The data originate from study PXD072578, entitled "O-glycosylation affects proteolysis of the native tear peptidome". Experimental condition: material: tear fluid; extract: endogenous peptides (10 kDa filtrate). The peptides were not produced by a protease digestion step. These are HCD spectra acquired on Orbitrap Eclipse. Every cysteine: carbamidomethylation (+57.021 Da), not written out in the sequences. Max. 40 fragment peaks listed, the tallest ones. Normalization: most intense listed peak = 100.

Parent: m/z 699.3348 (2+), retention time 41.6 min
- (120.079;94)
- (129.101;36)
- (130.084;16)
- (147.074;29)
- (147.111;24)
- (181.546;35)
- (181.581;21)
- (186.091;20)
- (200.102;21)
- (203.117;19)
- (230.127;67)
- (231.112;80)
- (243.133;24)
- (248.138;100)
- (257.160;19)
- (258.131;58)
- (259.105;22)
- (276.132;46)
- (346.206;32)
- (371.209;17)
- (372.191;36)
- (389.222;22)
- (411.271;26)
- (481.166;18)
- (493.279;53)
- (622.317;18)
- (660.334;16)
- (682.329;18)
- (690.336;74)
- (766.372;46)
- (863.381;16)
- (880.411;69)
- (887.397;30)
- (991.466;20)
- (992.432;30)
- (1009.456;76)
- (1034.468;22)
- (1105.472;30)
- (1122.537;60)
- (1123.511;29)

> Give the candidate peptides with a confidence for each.
QFIENGSEFAQK (prob. 0.99)

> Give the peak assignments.
mz,ion
120.079,imm(F)
129.101,y1-H2O
130.084,y1-NH3
147.111,y1
200.102,int. AQ
243.133,int. IE
248.138,a2
257.160,y2-H2O
259.105,b2-NH3
276.132,b2
346.206,y3
371.209,b3-H2O
372.191,b3-NH3
389.222,b3
493.279,y4
622.317,y5
690.336,precursor-H2O^2
766.372,y7
863.381,y8-NH3
880.411,y8
887.397,b8-H2O
992.432,y9-NH3
1009.456,y9
1034.468,b9-H2O
1122.537,y10
1123.511,b10

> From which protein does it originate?
Extracellular glycoprotein lacritin (LACRT, Q9GZZ8), residues 115 to 126.

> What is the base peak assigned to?
What appears at m/z 248.138 is a2, namely the first 2 residues (QF), charge 1+, minus CO.

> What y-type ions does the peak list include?
y1, y3, y4, y5, y7, y8, y9 and y10.